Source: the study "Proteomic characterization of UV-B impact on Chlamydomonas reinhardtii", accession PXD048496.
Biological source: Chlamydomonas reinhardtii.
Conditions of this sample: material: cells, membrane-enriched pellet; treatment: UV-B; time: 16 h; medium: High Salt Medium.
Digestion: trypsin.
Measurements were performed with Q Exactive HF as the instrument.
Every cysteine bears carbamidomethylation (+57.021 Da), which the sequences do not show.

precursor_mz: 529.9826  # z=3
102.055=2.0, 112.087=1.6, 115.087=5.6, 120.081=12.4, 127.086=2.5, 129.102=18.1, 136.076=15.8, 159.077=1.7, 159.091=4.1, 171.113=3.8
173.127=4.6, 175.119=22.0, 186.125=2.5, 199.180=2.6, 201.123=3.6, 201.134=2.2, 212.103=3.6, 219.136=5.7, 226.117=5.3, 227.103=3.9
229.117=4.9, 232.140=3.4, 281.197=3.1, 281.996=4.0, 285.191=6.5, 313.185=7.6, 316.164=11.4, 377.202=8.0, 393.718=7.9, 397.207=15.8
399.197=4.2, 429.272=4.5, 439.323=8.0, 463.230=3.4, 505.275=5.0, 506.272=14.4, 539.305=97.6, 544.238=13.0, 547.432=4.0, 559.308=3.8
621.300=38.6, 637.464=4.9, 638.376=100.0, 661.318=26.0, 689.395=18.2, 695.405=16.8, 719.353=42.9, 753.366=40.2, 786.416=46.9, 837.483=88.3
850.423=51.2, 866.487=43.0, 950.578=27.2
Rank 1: AAGIKPIADIVINHR
How sure: 0.90
Next best: none in contention
Modified residues: none
Formula: C71H122N22O19
Precursor error: +0.2 ppm
Bond coverage: 6 of 14
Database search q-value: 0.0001
Source protein: Alpha-amylase (CHLRE_08g385500v5, A0A2K3DID5)
Order taken from the database: A1-I4, K5-A8, I12-H14
Labelled peaks: 112.09 = imm. R-NH3, 115.09 = a2, 171.11 = int. GI, 175.12 = y1, 201.12 = int. DI-CO, 229.12 = int. DI, 285.19 = a4, 313.19 = b4, 397.21 = int. PIAD, 539.31 = y4, 638.38 = y5, 837.48 = b9, 866.49 = y7, 950.58 = b10